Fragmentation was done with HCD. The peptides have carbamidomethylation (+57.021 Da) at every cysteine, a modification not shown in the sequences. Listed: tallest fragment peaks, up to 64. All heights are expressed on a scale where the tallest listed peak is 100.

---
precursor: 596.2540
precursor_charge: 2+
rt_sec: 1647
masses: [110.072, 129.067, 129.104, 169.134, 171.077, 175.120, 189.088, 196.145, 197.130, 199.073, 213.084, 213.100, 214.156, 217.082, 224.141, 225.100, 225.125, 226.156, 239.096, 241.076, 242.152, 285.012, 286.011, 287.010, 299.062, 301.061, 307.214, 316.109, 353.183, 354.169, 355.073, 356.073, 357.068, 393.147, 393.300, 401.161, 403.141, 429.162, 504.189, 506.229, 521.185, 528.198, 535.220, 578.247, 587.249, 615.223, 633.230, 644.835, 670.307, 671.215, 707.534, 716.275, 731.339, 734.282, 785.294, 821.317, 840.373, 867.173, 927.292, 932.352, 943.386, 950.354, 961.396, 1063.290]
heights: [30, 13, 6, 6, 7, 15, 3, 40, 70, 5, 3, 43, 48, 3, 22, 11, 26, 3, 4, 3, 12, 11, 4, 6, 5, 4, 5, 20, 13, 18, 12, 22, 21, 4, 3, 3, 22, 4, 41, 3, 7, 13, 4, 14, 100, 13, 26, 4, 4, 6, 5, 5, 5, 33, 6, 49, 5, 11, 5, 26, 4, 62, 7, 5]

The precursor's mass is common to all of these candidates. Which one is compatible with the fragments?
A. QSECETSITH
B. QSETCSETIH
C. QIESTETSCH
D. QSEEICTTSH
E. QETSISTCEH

Select C (QIESTETSCH).

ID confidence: 99%
What each peak is:
immonium H: 110.072
ST-H2O internal: 171.077
ST internal: 189.088
ES-H2O internal: 199.073
a2: 214.156
ES internal: 217.082
b2-H2O: 224.141
b2-NH3: 225.125
b2: 242.152
y2: 316.109
b3-H2O: 353.183
b3-NH3: 354.169
y3: 403.141
y4: 504.189
parent-H2O++: 587.249
y5-H2O: 615.223
y5: 633.230
b6-H2O: 670.307
y6-H2O: 716.275
y6: 734.282
y7: 821.317
y8-H2O: 932.352
y8: 950.354